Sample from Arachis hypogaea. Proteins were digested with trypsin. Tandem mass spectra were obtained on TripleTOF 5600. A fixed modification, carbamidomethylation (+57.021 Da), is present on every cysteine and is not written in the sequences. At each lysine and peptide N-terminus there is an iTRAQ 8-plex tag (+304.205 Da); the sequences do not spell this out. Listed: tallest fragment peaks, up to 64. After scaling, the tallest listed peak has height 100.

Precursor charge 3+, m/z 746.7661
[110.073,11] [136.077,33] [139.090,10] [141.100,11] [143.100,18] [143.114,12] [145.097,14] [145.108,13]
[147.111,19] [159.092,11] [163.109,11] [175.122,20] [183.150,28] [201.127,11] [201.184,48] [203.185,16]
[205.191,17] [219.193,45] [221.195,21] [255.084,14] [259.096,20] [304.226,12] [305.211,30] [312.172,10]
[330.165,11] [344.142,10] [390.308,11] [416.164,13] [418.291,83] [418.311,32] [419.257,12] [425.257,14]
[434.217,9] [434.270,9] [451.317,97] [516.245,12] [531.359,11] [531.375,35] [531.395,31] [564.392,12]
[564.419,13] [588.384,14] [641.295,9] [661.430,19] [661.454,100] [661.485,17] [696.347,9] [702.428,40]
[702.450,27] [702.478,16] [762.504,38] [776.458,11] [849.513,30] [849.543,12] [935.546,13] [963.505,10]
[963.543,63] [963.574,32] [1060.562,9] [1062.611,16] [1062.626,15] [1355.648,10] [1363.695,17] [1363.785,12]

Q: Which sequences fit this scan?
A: LIGNFNVADDITPIK
Est. probability: 99%

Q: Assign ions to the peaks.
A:
whole tag: 305.211
int DIT: 330.165
int DDI: 344.142
a1: 390.308
b1: 418.291
y1: 451.317
b2: 531.375
y2: 564.392
y3: 661.454
b4: 702.450
y4: 762.504
b5: 849.513
b6: 963.543
b7: 1062.626
b10: 1363.695

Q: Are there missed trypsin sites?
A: The peptide contains none.

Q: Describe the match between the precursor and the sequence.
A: Taking 746.7700 as the calculated m/z, the error equals -5.2 ppm.